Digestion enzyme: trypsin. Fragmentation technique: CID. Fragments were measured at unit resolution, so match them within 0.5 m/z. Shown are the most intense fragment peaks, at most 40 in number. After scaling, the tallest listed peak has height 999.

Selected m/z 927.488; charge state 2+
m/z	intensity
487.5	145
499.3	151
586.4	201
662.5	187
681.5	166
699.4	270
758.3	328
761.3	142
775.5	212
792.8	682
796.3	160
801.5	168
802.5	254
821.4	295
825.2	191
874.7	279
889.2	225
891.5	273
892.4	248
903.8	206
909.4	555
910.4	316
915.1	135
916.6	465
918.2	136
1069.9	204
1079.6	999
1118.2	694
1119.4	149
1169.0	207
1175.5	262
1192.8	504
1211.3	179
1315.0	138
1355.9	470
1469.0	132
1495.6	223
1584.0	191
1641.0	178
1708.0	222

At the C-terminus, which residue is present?
The residue is lysine (K).

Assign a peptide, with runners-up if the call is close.
- NVGDLYLYDNTVQIVK: confident

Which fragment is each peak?
y4 487.5
b5 499.3
y5 586.4
b6 662.5
b7-NH3 758.3
b7 775.5
y13++ 792.8
y7 801.5
y14++ 821.4
y8 916.6
y9 1079.6
y10 1192.8
y11 1355.9
y12 1469.0
b13 1495.6
y13 1584.0
y14 1641.0
b15 1708.0

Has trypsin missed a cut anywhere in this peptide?
Count: 0.